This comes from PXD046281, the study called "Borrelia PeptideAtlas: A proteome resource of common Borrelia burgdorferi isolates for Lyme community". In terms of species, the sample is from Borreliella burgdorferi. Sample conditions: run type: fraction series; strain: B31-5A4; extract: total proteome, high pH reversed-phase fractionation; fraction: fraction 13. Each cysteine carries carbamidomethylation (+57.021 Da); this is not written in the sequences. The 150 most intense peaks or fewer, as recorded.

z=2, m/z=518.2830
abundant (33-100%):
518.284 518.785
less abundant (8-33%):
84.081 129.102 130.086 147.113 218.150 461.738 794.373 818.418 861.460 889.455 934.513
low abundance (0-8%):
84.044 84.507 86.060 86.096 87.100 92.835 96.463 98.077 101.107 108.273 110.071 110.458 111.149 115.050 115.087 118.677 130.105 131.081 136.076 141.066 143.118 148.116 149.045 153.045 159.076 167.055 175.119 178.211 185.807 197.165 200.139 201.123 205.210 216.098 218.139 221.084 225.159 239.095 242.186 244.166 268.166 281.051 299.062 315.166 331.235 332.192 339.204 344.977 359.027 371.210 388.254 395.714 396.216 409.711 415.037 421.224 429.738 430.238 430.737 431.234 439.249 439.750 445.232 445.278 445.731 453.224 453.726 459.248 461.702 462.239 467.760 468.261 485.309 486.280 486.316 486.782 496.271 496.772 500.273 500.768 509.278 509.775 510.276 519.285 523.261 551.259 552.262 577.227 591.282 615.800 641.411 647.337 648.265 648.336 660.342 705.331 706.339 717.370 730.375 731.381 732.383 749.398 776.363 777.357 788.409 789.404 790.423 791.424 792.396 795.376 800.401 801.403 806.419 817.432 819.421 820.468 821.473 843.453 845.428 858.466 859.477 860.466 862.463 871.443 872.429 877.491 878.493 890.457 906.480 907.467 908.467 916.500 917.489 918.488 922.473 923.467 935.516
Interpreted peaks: 84.081 = K-NH3 immonium; 86.096 = L/I immonium; 87.100 = L/I immonium M+1; 101.107 = K immonium; 129.102 = y1-H2O; 130.086 = y1-NH3; 130.105 = y1-H2O M+1; 147.113 = y1; 148.116 = y1 M+1; 200.139 = y2-H2O; 201.123 = y2-NH3; 218.150 = y2; 225.159 = b2-NH3; 242.186 = b2; 315.166 = y3-NH3; 332.192 = y3; 371.210 = b3-H2O; 409.711 = b7^2+; 429.738 = y8-CH4SO^2+; 430.238 = y8-CH4SO^2+ M+1; 430.737 = y8-CH4SO^2+ M+2; 445.232 = b8^2+; 445.278 = y4; 445.731 = b8^2+ M+1; 453.224 = y8-NH3^2+; 453.726 = y8-NH3^2+ M+1; 461.738 = y8^2+; 462.239 = y8^2+ M+1; 486.280 = p-CH4SO^2+; 486.782 = p-CH4SO^2+ M+1; 509.278 = p-H2O^2+; 509.775 = p-H2O^2+ M+1; 510.276 = p-H2O^2+ M+2; 518.284 = p^2+; 518.785 = p^2+ M+1; 519.285 = p^2+ M+2; 591.282 = b5; 647.337 = y6; 648.336 = y6 M+1; 730.375 = y7-CH4SO; 731.381 = y7-CH4SO M+1; 732.383 = y7-CH4SO M+2; 776.363 = y7-H2O; 777.357 = y7-H2O M+1; 790.423 = a7; 791.424 = a7 M+1; 794.373 = y7; 795.376 = y7 M+1; 800.401 = b7-H2O; 801.403 = b7-H2O M+1; 818.418 = b7; 819.421 = b7 M+1; 858.466 = y8-CH4SO; 861.460 = a8; 862.463 = a8 M+1; 871.443 = b8-H2O; 872.429 = b8-NH3; 889.455 = b8; 890.457 = b8 M+1; 922.473 = y8; 923.467 = y8 M+1
Putative peptide: IKM(ox)SDLNAK
Estimated confidence: highly likely, 90%
Calculated monoisotopic mass: 1034.5430 Da; Precursor error: +8.1 ppm; Share of listed intensity explained: 75%; Backbone bonds with an ion: 7 of 8